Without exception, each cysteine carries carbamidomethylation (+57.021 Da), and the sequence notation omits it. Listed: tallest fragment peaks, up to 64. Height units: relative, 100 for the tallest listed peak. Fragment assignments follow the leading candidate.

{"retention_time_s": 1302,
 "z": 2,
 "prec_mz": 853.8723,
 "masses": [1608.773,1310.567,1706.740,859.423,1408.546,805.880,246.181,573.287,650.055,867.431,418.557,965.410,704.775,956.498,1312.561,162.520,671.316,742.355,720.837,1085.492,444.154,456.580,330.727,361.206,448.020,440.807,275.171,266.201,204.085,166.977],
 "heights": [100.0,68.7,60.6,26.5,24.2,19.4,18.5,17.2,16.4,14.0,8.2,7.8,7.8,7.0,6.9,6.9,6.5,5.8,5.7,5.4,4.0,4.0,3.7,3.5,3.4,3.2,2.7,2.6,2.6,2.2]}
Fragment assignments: 246.181 [y2] | 361.206 [y3] | 573.287 [y5] | 1408.546 [y12] | 704.775 [y12++] | 671.316 [b6] | 742.355 [b7] | 1310.567 [y12-H3PO4] | 1706.740 [precursor] | 444.154 [internal-PCDA]
Assignment: AVKPCDAPQS[Phospho]PDDVK
P(correct): 90%
Mods: phosphorylation on S10
Molecular formula: C68H112N19O28PS
Calculated monoisotopic mass: 1705.7383 Da
Matched intensity: 47%
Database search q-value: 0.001
Observed mass: 1705.730 Da
Residues whose order the peaks leave open: A1-K3, P4-D6, P8-S10, P11-D12, V14-K15

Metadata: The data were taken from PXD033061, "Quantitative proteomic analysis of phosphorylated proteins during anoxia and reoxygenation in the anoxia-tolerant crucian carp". Source species: Carassius carassius. Sample details: material: brain; extract: phosphopeptides (TiO2 enrichment). Peptides were generated by digestion with trypsin. Acquired on Q Exactive.